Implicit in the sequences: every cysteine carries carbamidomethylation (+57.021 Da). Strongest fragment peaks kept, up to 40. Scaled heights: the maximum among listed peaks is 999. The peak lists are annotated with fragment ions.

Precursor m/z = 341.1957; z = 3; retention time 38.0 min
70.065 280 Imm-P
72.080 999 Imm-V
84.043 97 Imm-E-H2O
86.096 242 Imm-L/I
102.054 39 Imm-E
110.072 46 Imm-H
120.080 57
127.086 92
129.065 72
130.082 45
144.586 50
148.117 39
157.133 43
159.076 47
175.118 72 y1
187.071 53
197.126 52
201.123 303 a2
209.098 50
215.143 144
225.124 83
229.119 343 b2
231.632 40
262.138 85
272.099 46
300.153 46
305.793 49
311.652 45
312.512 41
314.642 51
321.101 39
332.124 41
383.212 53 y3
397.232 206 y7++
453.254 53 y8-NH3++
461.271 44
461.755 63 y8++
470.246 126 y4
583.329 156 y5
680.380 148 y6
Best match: VEIPLSHAR (very likely)
Modified residues: none | Chemical formula: C45H76N14O13 | Monoisotopic mass: 1020.5716 Da | Explained intensity: 70% | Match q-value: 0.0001 | Protein's organism: Haloferax mediterranei | Residues whose order the peaks leave open: H7-A8

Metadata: Sample species: Haloferax mediterranei ATCC 33500. Experimental condition: strain: R-4 (ATCC 33500); material: membrane fraction (detergent micelles); genotype: wild type; treatment: anaerobic with 50 mM nitrate (denitrifying); time: 6 days anaerobic incubation; medium: 20% salt water with 0.5% yeast extract; extract: Triton X-100 solubilised membrane proteins; method: reversed-phase peptide LC, positive ESI QTOF, Auto MS/MS. The digesting enzyme was trypsin. Fragmentation was carried out by CID.